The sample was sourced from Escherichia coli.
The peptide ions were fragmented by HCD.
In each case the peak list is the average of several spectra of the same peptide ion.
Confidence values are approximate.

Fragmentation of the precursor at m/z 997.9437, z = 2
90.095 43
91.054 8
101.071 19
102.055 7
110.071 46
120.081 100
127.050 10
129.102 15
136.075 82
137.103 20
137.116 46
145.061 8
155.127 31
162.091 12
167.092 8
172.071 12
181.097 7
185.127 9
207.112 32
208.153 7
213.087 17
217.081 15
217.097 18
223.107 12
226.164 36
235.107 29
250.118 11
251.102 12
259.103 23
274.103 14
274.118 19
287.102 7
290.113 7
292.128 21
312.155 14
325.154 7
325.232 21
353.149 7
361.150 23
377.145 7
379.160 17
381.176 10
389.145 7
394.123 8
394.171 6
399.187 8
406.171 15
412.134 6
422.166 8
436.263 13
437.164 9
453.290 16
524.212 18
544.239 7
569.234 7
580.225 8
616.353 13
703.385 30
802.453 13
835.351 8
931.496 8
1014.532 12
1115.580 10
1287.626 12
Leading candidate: FSGNYGNM[+15.9949]T[+42.0106]EVSYQVAK[+42.0106] (prob. 0.90)
PTMs: oxidation on M8, acetylation on T9 and acetylation on K17; Formula: C87H127N21O31S; Theoretical neutral mass: 1993.8728 Da; Bonds covered: 4 of 16; Protein match: Protein YdgH (ydgH, P76177); Position in protein: 267-283; Residues the ladder does not order: F1-S2, G6-K17
Peak assignments:
235.107,b2
292.128,b3
406.171,b4
569.234,b5
217.097,b2-H2O
274.118,b3-H2O
389.145,b4-NH3
207.112,a2
259.103,internal SGN
361.150,internal SYQ-H2O
379.160,internal SYQ
422.166,internal SGNY
101.071,imm Q
102.055,imm E
120.081,imm F
136.075,imm Y